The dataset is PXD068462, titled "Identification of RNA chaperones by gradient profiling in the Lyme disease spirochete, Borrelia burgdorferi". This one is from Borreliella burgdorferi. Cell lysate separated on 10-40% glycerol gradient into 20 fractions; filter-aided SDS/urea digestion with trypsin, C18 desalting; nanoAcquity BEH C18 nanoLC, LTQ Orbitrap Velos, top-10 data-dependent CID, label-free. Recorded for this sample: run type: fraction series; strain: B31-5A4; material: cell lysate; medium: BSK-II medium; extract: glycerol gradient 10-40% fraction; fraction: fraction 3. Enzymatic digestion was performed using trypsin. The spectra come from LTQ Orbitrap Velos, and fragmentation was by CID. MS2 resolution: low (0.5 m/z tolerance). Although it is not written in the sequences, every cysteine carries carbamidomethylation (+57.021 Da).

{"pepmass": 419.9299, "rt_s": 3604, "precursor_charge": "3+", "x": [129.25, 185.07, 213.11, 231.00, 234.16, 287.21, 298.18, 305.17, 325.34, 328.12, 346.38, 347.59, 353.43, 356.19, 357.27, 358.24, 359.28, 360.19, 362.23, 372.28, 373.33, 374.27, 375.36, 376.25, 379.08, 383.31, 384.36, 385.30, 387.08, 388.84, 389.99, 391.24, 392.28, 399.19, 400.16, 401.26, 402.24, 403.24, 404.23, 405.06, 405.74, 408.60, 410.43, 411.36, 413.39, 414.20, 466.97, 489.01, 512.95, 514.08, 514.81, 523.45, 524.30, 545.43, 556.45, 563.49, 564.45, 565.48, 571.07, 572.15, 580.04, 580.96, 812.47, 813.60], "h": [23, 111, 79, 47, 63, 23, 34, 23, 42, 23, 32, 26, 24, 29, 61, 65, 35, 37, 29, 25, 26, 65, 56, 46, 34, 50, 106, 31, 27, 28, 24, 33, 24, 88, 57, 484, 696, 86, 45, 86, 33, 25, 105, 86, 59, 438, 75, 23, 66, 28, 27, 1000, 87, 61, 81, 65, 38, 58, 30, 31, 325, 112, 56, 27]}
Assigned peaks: 234.16 -> y2 +SK; 523.45 -> y9^2; 580.04 -> y10^2 +L; 213.11 -> b2 +VL; 556.45 -> b10^2; 185.07 -> a2; 414.20 -> parent-18^3
Plausible peptides:
1. VLIKIKEAESK: 0.99
Molecular formula: C57H104N14O17 | Error: -2.0 ppm | Bonds covered: 4 of 10 | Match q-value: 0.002 | Order not fixed by the main ion series: I3-E9